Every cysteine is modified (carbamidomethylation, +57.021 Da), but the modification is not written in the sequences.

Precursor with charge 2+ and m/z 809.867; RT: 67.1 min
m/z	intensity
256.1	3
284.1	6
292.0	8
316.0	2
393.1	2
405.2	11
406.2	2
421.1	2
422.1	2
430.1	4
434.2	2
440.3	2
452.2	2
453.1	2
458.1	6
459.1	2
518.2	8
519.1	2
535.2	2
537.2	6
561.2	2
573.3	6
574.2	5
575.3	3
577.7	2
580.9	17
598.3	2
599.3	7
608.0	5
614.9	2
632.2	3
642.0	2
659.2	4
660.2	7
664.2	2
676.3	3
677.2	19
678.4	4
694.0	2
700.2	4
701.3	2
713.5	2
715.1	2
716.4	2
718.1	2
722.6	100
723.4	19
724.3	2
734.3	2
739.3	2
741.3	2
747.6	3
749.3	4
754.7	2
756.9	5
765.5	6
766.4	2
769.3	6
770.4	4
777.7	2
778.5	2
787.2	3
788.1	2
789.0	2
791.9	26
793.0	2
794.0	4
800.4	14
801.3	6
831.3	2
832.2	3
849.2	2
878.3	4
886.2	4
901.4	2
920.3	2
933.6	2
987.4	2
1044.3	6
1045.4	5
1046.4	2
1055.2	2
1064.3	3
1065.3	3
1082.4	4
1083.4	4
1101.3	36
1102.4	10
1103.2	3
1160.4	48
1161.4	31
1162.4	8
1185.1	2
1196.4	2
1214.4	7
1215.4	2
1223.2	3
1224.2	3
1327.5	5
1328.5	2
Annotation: 537.2 y5, 700.2 y6, 886.2 y7, 1044.3 y9, 1101.3 y10, 1214.4 y11, 1327.5 y12, 292.0 b2, 405.2 b3, 518.2 b4, 632.2 b6, 1082.4 b9, 1083.4 y10-H2O, 901.4 b8-H2O, 1064.3 b9-H2O, 800.4 parent-H2O^2, 701.3 y6+i, 1102.4 y10+i, 1215.4 y11+i, 1328.5 y12+i
Potential peptides:
1) M[Dioxidation]QLIGGTWYGGEM[Oxidation]K, highly likely
Theoretical neutral mass: 1617.7167 Da
Explained intensity: 23%
Protein match: Phosphoenolpyruvate carboxykinase (ATP) (pckA, Q8X733)
Order not shown by the fragments: M1-Q2, G10-K14

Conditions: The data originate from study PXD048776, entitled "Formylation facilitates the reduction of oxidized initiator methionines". Sample source (organism): Escherichia coli. Conditions of this sample: method: C18 nanoLC, Orbitrap Fusion Lumos, positive mode, DDA CID. The digesting enzyme was trypsin. Peptide fragmentation: CID. Expect fragment mass errors of up to 0.5 m/z.